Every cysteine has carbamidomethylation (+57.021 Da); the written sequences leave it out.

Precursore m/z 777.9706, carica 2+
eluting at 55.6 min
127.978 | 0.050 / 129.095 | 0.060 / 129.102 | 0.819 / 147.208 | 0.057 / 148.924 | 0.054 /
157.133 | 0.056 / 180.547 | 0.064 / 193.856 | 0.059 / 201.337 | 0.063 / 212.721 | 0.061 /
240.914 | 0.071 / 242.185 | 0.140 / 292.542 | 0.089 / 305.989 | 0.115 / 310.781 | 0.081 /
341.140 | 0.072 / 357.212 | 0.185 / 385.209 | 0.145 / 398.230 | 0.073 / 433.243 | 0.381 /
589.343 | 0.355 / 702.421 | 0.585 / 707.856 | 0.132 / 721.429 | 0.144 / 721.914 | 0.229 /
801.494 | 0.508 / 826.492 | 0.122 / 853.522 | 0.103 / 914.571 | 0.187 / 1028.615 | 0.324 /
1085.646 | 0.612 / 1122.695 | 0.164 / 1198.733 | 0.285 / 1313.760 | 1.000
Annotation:
m/z 242.185: b2
m/z 357.212: b3
m/z 433.243: y4
m/z 589.343: y5
m/z 702.421: y6
m/z 721.429: y13++
m/z 801.494: y7
m/z 853.522: b8
m/z 914.571: y8
m/z 1028.615: y9
m/z 1085.646: y10
m/z 1122.695: b10
m/z 1198.733: y11
m/z 1313.760: y12
Call: LKDLGNLVLRPFGL
How sure: very high, 99%
Theoretical neutral mass: 1553.9293 Da; Precursor mass error: -1.7 ppm; Backbone bonds with an ion: 10 of 13; From protein: Tetratricopeptide repeat protein 1 (TTC1, Q99614); Position in protein: 251-264; Protein's organism: Homo sapiens; Measured neutral mass: 1553.927 Da; Stretches of unproven order: P11-L14

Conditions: organism=Homo sapiens. Fragmentation: HCD.